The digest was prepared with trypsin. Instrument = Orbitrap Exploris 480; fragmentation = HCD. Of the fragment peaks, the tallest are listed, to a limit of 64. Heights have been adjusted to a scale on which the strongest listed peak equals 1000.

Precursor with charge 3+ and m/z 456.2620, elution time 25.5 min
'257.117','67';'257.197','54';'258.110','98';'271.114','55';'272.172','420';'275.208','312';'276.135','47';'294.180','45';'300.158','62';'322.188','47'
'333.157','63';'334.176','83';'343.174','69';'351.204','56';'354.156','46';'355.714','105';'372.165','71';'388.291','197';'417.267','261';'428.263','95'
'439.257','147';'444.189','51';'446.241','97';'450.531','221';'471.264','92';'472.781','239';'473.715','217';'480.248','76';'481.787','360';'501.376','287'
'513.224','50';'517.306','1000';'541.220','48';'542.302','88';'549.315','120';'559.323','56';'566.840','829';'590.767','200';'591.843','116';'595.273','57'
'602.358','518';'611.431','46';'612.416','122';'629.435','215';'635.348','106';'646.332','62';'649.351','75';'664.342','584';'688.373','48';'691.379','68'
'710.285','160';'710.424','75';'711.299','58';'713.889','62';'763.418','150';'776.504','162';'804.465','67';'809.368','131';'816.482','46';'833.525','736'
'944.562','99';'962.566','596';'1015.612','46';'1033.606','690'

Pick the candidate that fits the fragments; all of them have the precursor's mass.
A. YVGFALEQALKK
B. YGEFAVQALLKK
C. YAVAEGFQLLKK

C: YAVAEGFQLLKK. Matched ions (b and y): 3 for A, 4 for B and 14 for C.

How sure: 99%
Explained peaks:
mz,ion
257.197,y2-H2O
258.110,internal AEG
275.208,y2
276.135,internal FQ
333.157,internal GFQ
334.176,b3
388.291,y3
417.267,y7++
446.241,internal GFQL
472.781,y8-H2O++
481.787,y8++
501.376,y4
517.306,y9++
566.840,y10++
602.358,y11++
629.435,y5
776.504,y6
833.525,y7
944.562,y8-H2O
962.566,y8
1033.606,y9
Likely interfering peptide: WSFHVDDEGFK/3 at m/z 456.21, with y2 294.180, y3 351.204, y4 480.248, y5 595.273, y7 809.368